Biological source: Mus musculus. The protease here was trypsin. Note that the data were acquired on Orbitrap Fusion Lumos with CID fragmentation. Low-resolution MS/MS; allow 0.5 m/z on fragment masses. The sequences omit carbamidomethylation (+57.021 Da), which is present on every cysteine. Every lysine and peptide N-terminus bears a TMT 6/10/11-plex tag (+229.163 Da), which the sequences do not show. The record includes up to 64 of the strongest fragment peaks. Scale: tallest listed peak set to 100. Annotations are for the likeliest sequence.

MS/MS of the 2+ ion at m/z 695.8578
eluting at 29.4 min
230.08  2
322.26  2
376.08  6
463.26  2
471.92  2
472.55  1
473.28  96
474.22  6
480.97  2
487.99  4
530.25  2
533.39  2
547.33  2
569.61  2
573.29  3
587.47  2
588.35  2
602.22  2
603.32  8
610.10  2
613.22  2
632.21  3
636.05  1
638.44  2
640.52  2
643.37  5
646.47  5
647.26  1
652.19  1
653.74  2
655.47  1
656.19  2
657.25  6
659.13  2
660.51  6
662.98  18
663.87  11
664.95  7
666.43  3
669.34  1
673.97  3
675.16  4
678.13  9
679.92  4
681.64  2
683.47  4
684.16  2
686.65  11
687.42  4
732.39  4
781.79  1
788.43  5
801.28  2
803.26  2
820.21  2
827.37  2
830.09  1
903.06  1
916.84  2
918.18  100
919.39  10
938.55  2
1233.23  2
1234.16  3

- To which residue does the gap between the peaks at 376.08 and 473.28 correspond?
  Peak-to-peak difference 97.20; matches proline (P), residue mass 97.05.

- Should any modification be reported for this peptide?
  Negative.

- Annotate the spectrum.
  {"y1+": 376.08, "y2+": 473.28, "y5+": 788.43, "b3+": 603.32, "b4+": 732.39, "b5+": 803.26, "b6+": 918.18, "precursor-H2O++": 686.65, "y2+ 13C": 474.22}

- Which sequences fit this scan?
  EEDEADPK
Estimated confidence: high, 99%

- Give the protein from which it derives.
  Parathymosin (Ptms, Q9D0J8), residues 84 to 91.

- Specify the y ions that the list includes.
  y1, y2 and y5.